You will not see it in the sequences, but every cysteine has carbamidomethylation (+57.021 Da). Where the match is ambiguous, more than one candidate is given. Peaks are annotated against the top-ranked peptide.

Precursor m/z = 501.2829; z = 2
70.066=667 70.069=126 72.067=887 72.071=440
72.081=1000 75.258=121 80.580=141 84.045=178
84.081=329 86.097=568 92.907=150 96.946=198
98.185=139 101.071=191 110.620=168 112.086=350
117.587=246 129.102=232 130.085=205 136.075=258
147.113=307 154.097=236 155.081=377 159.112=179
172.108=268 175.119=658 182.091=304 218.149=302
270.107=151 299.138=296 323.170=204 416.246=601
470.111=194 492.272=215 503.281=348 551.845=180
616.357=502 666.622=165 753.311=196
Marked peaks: 70.066 immonium P; 72.081 immonium V; 84.045 immonium Q-17; 84.081 immonium K-17; 86.097 immonium L/I; 101.071 a1; 129.102 y1-18; 130.085 y1-17; 147.113 y1; 172.108 a2; 182.091 b2-18; 218.149 y2; 270.107 b3-17; 416.246 y4; 492.272 parent-18^2+; 503.281 y5; 616.357 y6
Shortlist:
1) QASVLSPTAK, 99%
Modifications: none
Monoisotopic mass: 1000.5553 Da
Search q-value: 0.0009
Source protein: Putative Outer membrane chaperone Skp (Modular protein) (NITMOv2_3539, A0A0K2GG71)
Organism: Nitrospira moscoviensis

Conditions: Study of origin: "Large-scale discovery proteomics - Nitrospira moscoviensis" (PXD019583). Material from Nitrospira moscoviensis was analysed. Recorded for this sample: run type: fraction series; strain: M-1; genome: NZ_CP011801.1; material: cells; medium: NOB mineral salts medium with nitrite; setting: membrane bioreactor, steady state; extract: soluble protein fraction, high pH reversed-phase fractionated; fraction: high pH fraction 8. Digestion: trypsin. Mass spectrometer used: Q Exactive.